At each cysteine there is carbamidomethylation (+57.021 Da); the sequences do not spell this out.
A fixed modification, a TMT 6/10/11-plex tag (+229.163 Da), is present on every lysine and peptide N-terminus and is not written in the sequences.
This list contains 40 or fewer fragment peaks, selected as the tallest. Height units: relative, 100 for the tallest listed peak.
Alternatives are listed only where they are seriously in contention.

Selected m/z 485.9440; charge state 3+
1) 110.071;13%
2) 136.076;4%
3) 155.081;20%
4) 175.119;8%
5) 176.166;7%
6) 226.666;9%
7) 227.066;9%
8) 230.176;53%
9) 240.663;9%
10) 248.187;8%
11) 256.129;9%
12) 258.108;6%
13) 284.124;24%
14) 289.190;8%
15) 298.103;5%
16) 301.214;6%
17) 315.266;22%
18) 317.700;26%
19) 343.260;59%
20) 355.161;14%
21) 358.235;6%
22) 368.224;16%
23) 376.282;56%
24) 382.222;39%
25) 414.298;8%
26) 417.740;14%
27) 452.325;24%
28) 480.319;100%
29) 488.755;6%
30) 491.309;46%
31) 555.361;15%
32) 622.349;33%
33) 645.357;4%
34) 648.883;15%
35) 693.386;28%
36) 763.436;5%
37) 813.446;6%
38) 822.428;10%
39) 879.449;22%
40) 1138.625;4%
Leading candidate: IHPGEAMDK
Chance of being right: 0.99
Modifications: only the fixed ones | Calculated mass: 1454.7957 Da | Mass error: +9.9 ppm | Cleavages seen: 8 of 8 | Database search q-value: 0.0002 | Protein: Glutamine synthetase (glnA, P0A9C7) | Protein positions: 387-395 | Protein's organism: Escherichia coli | Order taken from the database: none
Ion assignments: 110.071 (Imm-H); 155.081 (int PG); 240.663 (b2++); 258.108 (int GEA); 289.190 (b3++); 315.266 (a1); 317.700 (b4++); 343.260 (b1); 376.282 (y1); 382.222 (b5++); 417.740 (b6++); 452.325 (a2); 480.319 (b2); 488.755 (y7++); 491.309 (y2); 622.349 (y3); 693.386 (y4); 763.436 (b5); 822.428 (y5); 879.449 (y6)

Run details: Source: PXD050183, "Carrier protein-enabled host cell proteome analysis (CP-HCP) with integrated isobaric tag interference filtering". Sample source (organism): Escherichia coli. Experimental condition: strain: DH5-alpha; material: cell lysate digest; medium: LB broth. Protein digestion was performed with trypsin. Instrument and fragmentation method: Orbitrap Fusion, HCD.